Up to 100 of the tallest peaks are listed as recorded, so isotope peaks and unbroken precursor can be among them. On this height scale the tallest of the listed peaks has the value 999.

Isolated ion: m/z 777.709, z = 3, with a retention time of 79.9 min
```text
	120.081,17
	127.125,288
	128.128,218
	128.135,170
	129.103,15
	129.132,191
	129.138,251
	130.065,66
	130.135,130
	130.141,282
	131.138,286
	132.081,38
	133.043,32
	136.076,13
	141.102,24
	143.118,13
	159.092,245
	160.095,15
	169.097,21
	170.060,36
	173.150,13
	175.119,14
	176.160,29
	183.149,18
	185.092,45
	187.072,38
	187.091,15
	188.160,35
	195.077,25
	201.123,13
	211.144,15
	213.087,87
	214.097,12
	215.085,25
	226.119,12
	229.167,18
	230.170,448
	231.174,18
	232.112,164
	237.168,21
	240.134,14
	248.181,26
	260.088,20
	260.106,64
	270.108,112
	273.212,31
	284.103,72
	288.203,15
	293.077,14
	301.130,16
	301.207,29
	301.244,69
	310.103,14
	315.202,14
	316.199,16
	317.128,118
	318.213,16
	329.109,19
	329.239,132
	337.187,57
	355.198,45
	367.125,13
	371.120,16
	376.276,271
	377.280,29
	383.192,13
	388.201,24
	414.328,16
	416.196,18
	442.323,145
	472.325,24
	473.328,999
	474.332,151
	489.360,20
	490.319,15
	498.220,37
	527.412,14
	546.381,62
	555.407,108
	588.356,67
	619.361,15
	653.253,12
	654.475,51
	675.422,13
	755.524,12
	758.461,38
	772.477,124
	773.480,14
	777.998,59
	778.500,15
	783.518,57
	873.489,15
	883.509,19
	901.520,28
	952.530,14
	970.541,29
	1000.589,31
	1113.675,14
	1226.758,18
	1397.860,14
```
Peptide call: C(cam)VGVGESDGSIWNPDGIDPK(tmt) (fairly high)
Modifications: carbamidomethylation on C1 and a TMT 6/10/11-plex tag on K20 | Molecular formula: C97[13C]4H156N25[15N]O35S | Calculated mass: 2330.1052 Da | Intensity explained: 71% | Bond coverage: 9 of 19 | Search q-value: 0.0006 | From protein: Glutamate dehydrogenase 1, mitochondrial (Glud1, P26443) | Species: Mus musculus | Observed mass: 2330.105 Da | Order not shown by the fragments: C1-V2, G5-N13, G16-I17
Peak annotations: 127.125 reporter ion, 128.128 reporter ion, 128.135 reporter ion, 129.132 reporter ion, 129.138 reporter ion, 130.135 reporter ion, 130.141 reporter ion, 131.138 reporter ion, 133.043 a1, 159.092 imm(W), 160.095 imm(W) M+1, 185.092 int PD-CO, 187.072 int GE, 201.123 int SI, 213.087 int PD, 230.170 whole tag, 231.174 whole tag M+1, 232.112 a2, 237.168 y2++, 260.088 int SDG, 260.106 b2, 270.108 int PDG, 301.130 int WN, 317.128 b3, 376.276 y1, 377.280 y1 M+1, 383.192 int PDGI, 388.201 a4, 416.196 b4, 473.328 y2, 474.332 y2 M+1, 498.220 int PDGID, 588.356 y3, 758.461 y5, 873.489 y6, 952.530 y7-H2O, 970.541 y7

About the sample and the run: Organism(s): Mus musculus. Sample details: material: liver. Cleavage enzyme: trypsin. Acquisition was done on Q Exactive HF.